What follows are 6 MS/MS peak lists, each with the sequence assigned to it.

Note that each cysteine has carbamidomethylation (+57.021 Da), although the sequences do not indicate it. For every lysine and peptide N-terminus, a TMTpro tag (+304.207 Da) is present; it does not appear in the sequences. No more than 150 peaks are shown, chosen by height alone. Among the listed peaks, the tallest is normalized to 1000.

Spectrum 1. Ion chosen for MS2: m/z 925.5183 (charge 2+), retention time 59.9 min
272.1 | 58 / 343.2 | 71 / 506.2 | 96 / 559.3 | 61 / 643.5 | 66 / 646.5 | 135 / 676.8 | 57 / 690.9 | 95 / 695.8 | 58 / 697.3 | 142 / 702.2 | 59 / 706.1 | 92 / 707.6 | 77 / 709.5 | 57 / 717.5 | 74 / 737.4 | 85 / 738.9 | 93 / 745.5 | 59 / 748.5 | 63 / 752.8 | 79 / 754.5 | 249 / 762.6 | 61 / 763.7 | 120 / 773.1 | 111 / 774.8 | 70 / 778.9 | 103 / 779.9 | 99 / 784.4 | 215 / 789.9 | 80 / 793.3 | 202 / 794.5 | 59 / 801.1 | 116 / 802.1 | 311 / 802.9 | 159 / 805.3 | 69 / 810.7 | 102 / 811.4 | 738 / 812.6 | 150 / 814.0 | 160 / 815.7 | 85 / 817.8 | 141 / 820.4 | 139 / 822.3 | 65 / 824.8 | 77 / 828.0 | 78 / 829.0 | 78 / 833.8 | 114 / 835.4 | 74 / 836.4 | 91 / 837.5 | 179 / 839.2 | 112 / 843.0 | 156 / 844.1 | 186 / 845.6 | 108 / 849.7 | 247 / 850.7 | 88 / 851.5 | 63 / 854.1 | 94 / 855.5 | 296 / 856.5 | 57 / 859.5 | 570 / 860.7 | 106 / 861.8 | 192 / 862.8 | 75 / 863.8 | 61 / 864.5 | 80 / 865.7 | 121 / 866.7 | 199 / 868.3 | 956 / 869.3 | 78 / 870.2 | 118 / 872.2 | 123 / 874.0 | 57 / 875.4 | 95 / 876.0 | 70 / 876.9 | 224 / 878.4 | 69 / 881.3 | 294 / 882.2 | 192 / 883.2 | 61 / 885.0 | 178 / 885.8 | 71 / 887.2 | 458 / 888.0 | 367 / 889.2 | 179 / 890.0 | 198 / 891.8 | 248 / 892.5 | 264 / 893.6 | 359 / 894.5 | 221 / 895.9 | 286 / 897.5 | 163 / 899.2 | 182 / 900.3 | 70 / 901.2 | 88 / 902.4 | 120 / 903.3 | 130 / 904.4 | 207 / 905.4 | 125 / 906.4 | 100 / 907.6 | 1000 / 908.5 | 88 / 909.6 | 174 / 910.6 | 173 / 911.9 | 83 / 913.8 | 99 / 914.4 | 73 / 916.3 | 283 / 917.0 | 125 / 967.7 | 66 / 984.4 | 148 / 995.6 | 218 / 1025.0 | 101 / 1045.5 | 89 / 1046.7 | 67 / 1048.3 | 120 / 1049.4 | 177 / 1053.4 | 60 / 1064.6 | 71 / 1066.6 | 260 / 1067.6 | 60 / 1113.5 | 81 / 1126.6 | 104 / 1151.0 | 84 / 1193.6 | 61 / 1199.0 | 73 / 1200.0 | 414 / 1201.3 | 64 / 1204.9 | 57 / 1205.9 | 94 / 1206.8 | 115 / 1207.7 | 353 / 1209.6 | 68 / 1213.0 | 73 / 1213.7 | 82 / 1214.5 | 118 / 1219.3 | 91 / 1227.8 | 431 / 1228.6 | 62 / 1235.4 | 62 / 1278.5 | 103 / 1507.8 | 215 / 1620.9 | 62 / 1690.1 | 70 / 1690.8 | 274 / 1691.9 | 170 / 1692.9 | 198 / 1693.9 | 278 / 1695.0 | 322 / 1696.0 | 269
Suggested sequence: KEEAPQSEAPR
Confidence: 90%
Other contenders: -
Assignments: {"272.1": "y2", "343.2": "y3", "559.3": "y5", "709.5": "a1", "737.4": "b1", "784.4": "y7", "849.7": "b2-NH3", "850.7": "b2-NH3 iso1", "855.5": "y8", "856.5": "y8 iso1", "866.7": "b2", "967.7": "a3", "984.4": "y9", "995.6": "b3", "1066.6": "b4", "1067.6": "b4 iso1", "1113.5": "y10", "1507.8": "b8"}

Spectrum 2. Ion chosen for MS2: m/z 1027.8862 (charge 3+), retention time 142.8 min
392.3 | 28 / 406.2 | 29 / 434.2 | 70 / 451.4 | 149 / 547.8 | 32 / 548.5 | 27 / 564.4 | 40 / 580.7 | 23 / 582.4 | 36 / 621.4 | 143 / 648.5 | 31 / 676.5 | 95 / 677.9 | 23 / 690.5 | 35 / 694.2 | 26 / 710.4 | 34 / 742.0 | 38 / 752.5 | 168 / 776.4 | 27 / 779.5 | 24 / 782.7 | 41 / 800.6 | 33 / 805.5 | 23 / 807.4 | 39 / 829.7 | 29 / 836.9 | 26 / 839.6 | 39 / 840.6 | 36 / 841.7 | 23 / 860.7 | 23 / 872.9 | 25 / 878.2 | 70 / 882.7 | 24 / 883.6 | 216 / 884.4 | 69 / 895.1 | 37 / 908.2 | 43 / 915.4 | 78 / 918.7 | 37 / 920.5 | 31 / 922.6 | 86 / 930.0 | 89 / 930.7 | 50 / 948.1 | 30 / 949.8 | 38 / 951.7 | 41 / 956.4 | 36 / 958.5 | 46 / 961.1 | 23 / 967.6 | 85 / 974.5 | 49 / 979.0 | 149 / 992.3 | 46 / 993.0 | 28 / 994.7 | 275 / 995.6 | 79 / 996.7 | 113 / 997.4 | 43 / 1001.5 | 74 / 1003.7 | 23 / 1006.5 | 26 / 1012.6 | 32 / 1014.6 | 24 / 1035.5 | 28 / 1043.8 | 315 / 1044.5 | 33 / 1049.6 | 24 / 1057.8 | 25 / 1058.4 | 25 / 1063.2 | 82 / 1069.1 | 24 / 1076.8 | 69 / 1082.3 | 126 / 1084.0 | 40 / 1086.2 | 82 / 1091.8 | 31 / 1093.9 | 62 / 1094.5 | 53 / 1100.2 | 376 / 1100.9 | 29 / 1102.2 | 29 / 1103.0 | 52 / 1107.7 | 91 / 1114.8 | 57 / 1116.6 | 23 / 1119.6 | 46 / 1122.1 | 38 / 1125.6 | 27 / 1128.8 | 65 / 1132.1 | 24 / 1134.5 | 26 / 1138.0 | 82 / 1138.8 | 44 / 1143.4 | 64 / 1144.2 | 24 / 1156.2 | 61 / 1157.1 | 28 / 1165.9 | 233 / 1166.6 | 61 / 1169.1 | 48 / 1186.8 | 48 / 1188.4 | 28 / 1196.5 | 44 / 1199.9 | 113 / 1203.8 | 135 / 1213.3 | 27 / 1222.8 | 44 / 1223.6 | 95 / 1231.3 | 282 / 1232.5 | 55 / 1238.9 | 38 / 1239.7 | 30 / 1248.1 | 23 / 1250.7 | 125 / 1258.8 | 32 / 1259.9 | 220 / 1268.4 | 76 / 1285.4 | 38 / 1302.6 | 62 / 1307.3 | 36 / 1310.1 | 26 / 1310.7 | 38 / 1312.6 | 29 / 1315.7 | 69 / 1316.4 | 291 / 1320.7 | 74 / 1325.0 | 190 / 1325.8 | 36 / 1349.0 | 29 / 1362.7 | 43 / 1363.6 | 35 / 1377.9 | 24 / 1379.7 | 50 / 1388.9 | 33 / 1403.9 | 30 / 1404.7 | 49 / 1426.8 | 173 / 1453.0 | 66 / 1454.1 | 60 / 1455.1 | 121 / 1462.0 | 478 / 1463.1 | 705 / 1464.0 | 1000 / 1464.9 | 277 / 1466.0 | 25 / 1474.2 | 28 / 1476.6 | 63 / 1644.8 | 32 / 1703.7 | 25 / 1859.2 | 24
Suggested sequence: EIEMASEERPPAQALEIMMGLK
Confidence: 99%
Other contenders: -
Assignments: {"434.2": "b1", "451.4": "y1", "564.4": "y2", "621.4": "y3", "676.5": "b3", "752.5": "y4", "807.4": "b4", "883.6": "y5", "884.4": "y5 iso1", "922.6": "b14++", "930.0": "y14++", "979.0": "b15++", "994.7": "y15++", "996.7": "y6", "1043.8": "b16++", "1094.5": "b7", "1100.2": "b17++", "1107.7": "y7-H2O", "1125.6": "y7", "1138.0": "y18++", "1165.9": "b18++", "1203.8": "y19++", "1223.6": "b8", "1231.3": "b19++", "1250.7": "b20-H2O++", "1259.9": "b20++", "1316.4": "b21++", "1325.0": "y21++", "1362.7": "b9-NH3", "1363.6": "b9-NH3 iso1", "1379.7": "b9", "1859.2": "y14"}

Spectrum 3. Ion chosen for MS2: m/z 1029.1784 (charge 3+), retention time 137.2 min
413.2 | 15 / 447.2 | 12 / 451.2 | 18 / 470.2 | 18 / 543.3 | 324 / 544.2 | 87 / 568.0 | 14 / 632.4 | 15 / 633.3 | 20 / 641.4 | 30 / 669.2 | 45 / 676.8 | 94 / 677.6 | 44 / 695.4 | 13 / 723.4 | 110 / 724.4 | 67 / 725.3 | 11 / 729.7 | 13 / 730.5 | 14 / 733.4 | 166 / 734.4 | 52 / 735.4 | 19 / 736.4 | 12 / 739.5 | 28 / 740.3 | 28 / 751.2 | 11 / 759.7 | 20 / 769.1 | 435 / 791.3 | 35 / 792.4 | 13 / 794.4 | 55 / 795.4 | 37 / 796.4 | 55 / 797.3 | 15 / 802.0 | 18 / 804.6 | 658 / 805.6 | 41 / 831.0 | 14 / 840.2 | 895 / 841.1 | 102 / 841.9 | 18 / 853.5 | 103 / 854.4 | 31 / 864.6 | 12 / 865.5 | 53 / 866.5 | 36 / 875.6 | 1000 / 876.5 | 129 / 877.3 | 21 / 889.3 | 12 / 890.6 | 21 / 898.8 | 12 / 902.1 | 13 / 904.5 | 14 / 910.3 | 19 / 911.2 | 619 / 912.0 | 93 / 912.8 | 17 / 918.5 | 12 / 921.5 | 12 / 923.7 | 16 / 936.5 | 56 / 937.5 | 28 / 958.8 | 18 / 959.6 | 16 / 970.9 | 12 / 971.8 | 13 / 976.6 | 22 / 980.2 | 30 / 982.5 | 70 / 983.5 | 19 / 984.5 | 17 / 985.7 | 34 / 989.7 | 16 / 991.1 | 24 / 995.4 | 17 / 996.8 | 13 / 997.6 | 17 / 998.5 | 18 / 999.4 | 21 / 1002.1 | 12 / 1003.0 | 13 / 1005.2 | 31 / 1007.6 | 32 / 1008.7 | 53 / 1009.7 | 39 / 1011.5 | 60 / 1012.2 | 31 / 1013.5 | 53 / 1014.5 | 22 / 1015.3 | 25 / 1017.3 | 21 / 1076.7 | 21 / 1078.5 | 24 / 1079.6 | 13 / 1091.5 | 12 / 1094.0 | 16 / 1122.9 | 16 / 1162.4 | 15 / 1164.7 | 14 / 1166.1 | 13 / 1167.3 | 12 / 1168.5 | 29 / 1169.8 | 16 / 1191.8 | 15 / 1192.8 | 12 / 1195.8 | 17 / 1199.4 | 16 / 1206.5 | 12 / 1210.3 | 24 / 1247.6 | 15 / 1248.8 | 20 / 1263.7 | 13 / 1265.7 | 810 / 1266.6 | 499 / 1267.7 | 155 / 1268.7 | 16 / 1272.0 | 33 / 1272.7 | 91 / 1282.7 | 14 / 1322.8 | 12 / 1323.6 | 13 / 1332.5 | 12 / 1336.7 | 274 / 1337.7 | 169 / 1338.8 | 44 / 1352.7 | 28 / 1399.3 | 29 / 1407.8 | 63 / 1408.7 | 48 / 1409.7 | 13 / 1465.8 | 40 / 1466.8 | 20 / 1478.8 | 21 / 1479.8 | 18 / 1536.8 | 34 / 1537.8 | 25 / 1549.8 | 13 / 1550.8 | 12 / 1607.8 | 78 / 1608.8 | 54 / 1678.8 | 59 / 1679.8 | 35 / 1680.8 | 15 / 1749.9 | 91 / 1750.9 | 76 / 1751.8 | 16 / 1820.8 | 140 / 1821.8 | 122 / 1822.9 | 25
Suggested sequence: AASGEDSTEEALAAAAAPWEGGPVPGVDR
Confidence: 90%
Other contenders: -
Assignments: {"543.3": "y5", "544.2": "y5 iso1", "633.3": "y12++", "676.8": "b11++", "733.4": "b12++", "739.5": "y7", "769.1": "b13++", "796.4": "y8", "797.3": "y8 iso1", "804.6": "b14++", "840.2": "b15++", "853.5": "y9", "854.4": "y9 iso1", "875.6": "b16++", "911.2": "b17++", "982.5": "y10", "983.5": "y10 iso1", "1168.5": "y11", "1265.7": "y12", "1266.6": "y12 iso1", "1336.7": "y13", "1337.7": "y13 iso1", "1352.7": "b11", "1407.8": "y14", "1408.7": "y14 iso1", "1465.8": "b12", "1466.8": "b12 iso1", "1478.8": "y15", "1479.8": "y15 iso1", "1536.8": "b13", "1537.8": "b13 iso1", "1607.8": "b14", "1608.8": "b14 iso1", "1678.8": "b15", "1679.8": "b15 iso1", "1749.9": "b16", "1750.9": "b16 iso1", "1820.8": "b17", "1821.8": "b17 iso1"}

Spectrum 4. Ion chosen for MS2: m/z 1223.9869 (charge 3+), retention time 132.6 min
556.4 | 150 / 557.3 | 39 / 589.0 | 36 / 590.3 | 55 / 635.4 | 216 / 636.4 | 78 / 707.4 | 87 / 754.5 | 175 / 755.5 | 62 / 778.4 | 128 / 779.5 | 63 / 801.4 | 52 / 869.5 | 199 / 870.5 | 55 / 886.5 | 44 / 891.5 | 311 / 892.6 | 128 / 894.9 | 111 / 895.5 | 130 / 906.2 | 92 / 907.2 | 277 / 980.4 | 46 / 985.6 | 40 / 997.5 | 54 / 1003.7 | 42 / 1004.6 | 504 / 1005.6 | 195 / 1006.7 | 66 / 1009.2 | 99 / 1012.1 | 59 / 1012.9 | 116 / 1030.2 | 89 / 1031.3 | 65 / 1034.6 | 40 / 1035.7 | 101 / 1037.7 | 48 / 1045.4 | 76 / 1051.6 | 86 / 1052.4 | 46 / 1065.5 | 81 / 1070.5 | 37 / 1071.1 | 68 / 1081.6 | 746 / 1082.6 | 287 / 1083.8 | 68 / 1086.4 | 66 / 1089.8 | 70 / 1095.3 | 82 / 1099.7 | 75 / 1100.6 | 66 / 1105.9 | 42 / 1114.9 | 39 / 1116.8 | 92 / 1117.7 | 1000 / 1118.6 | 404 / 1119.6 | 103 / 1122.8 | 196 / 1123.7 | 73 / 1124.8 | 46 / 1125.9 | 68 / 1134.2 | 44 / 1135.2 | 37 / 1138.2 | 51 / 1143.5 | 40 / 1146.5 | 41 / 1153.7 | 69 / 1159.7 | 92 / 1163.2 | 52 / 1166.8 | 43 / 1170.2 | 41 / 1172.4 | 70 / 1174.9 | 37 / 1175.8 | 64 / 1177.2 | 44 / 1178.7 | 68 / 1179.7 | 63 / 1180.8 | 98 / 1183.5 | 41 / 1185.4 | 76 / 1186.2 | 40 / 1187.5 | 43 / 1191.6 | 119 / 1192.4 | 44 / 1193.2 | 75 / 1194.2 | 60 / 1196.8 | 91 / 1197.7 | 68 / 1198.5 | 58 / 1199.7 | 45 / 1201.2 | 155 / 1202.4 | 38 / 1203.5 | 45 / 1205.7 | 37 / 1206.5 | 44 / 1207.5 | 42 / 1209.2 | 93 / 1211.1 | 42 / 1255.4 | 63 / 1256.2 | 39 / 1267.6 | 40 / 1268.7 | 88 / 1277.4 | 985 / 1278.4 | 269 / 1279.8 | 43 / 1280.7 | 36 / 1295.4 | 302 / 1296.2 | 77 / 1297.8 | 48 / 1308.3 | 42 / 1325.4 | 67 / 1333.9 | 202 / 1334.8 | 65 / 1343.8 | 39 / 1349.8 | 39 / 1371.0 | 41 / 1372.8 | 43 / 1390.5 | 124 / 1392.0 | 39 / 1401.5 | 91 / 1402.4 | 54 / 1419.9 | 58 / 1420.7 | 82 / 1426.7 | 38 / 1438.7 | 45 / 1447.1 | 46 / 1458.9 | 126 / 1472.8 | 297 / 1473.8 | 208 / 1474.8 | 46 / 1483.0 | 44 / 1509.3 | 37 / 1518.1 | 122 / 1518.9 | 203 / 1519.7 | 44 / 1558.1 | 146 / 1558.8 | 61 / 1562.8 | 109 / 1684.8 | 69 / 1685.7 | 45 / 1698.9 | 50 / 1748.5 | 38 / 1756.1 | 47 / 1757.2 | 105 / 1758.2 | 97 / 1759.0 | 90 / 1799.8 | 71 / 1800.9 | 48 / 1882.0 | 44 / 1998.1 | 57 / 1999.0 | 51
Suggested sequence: SGEEALIIPPDAVAVDCKDPDDVVPVGQR
Confidence: 99%
Other contenders: -
Assignments: {"556.4": "y5", "557.3": "y5 iso1", "635.4": "y14+++", "707.4": "b4", "754.5": "y7", "755.5": "y7 iso1", "778.4": "b5", "779.5": "b5 iso1", "869.5": "y8", "870.5": "y8 iso1", "891.5": "b6", "892.6": "b6 iso1", "1004.6": "b7", "1005.6": "b7 iso1", "1037.7": "y16++", "1081.6": "y10", "1082.6": "y10 iso1", "1117.7": "b8", "1118.6": "b8 iso1", "1122.8": "y18++", "1196.8": "b9-H2O or y11", "1277.4": "y21++", "1295.4": "b19++", "1333.9": "y22++", "1343.8": "b20++", "1390.5": "y23++", "1401.5": "b21++", "1426.7": "b11", "1458.9": "b22++", "1558.1": "b24++", "1748.5": "b28++", "1882.0": "b16"}

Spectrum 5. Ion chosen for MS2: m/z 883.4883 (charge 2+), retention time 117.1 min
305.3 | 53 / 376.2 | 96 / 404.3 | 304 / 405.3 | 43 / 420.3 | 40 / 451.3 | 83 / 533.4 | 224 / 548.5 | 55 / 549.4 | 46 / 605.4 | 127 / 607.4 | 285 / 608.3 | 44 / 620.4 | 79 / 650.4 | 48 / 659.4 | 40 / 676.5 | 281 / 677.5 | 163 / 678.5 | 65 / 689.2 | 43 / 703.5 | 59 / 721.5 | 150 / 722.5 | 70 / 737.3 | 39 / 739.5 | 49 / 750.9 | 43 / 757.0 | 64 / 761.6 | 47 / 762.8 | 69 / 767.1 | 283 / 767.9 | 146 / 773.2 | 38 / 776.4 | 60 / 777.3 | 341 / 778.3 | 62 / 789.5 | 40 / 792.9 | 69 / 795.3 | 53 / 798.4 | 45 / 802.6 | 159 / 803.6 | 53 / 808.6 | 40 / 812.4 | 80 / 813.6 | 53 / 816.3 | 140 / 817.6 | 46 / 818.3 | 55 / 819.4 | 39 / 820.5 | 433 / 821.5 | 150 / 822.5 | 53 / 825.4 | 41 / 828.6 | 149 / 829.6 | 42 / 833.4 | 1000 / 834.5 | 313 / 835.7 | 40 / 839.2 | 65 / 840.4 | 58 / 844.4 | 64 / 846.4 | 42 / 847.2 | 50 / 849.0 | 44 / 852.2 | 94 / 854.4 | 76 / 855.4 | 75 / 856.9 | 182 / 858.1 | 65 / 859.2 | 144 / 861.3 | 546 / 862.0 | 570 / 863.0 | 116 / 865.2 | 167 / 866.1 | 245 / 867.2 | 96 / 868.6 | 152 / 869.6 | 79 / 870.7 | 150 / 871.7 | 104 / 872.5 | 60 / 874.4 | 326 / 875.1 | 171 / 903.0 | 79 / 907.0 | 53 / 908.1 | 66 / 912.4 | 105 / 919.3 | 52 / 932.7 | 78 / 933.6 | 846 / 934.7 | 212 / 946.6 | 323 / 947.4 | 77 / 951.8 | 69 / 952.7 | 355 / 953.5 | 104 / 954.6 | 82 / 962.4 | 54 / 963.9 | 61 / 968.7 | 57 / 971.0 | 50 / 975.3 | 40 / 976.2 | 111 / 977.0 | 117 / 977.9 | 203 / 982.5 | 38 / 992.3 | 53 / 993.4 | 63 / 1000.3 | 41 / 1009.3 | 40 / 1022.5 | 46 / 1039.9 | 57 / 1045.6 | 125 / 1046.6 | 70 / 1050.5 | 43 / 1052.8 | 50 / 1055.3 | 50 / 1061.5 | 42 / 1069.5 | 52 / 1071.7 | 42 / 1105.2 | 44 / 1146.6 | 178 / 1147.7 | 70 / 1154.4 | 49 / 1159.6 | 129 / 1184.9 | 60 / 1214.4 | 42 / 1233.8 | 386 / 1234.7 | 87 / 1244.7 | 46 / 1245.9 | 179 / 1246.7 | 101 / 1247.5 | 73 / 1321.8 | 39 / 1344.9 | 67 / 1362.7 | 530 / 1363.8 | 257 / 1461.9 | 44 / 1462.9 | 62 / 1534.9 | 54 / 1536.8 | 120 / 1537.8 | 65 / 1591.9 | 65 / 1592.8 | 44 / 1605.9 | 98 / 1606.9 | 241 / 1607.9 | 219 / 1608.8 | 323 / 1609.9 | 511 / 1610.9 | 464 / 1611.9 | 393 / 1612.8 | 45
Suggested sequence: VESTVIPESTIMR
Confidence: 99%
Other contenders: -
Assignments: {"376.2": "a1", "404.3": "b1", "405.3": "b1 iso1", "533.4": "b2", "607.4": "y5", "608.3": "y5 iso1", "620.4": "b3", "703.5": "b4-H2O", "721.5": "b4", "722.5": "b4 iso1", "802.6": "b5-H2O", "803.6": "b5-H2O iso1", "820.5": "b5", "821.5": "b5 iso1", "833.4": "y7", "834.5": "y7 iso1", "874.4": "precursor-H2O++", "933.6": "b6", "934.7": "b6 iso1", "946.6": "y8", "947.4": "y8 iso1", "1045.6": "y9", "1046.6": "y9 iso1", "1146.6": "y10", "1147.7": "y10 iso1", "1159.6": "b8", "1233.8": "y11", "1234.7": "y11 iso1", "1246.7": "b9", "1362.7": "y12", "1363.8": "y12 iso1", "1591.9": "b12", "1592.8": "b12 iso1"}

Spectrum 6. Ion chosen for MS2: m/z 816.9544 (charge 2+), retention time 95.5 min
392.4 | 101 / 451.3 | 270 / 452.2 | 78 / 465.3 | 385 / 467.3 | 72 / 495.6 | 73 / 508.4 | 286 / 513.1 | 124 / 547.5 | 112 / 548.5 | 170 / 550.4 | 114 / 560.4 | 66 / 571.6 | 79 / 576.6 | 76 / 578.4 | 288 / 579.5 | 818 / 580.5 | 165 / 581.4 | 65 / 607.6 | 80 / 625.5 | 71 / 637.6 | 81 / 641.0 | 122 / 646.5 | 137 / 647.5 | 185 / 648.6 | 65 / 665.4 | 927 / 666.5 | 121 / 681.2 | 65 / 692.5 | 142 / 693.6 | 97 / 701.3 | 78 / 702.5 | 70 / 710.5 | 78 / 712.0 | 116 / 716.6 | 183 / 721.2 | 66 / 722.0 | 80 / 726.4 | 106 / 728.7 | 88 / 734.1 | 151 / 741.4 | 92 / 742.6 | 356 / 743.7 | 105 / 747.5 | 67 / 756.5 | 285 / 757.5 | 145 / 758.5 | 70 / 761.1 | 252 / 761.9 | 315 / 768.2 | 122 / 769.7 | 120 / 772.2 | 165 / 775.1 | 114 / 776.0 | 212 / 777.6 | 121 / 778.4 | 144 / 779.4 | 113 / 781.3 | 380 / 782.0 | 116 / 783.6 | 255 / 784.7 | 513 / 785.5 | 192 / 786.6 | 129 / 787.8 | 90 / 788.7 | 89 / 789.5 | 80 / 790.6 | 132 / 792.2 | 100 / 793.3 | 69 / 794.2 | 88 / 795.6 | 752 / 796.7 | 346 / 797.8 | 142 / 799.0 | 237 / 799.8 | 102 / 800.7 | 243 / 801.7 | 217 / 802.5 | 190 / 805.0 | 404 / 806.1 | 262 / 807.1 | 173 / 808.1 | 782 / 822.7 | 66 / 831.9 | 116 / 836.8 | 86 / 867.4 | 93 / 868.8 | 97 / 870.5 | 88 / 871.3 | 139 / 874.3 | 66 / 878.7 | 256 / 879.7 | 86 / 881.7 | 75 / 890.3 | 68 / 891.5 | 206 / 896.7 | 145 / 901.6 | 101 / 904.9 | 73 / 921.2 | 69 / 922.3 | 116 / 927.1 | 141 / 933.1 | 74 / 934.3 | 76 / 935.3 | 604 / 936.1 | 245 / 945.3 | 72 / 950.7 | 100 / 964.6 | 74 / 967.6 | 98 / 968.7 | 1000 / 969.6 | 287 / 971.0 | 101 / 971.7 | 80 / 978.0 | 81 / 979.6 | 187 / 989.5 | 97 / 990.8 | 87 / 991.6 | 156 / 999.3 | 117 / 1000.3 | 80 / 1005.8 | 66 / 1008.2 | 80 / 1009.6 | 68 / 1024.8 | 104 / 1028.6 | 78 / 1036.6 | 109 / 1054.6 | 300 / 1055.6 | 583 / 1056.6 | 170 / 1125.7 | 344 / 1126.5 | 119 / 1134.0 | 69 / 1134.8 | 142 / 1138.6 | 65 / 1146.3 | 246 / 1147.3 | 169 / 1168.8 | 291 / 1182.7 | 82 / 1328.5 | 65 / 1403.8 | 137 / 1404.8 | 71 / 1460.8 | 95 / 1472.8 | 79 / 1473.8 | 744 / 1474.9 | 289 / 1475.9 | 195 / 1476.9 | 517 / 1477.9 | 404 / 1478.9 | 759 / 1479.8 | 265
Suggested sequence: CLSPEYAGK
Confidence: 99%
Other contenders: -
Assignments: {"451.3": "y1", "452.2": "y1 iso1", "465.3": "b1", "508.4": "y2", "550.4": "a2", "560.4": "b2-H2O", "578.4": "b2", "579.5": "y3", "580.5": "y3 iso1", "647.5": "b3-H2O", "648.6": "b3-H2O iso1", "665.4": "b3", "666.5": "b3 iso1", "742.6": "y4", "743.7": "y4 iso1", "808.1": "precursor-H2O++", "891.5": "b5", "968.7": "y6", "969.6": "y6 iso1", "1054.6": "b6", "1055.6": "y7", "1056.6": "y7 iso1", "1125.7": "b7", "1126.5": "b7 iso1", "1168.8": "y8", "1182.7": "b8"}

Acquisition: Organism(s): Homo sapiens. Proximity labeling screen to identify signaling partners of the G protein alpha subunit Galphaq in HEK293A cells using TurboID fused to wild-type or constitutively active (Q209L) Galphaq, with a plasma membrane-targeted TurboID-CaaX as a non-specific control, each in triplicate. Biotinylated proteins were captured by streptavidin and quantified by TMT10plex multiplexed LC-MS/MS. Recorded for this sample: strain: HEK293A; material: cells; extract: streptavidin pulldown of biotinylated proteins; multiplexed conditions: Galphaq(Q209L)-TurboID, Galphaq(wild type)-TurboID, TurboID-CaaX control. Proteins were subjected to digestion with trypsin. Instrument: Orbitrap Fusion; fragmentation: CID. MS2 resolution: low (0.5 m/z tolerance).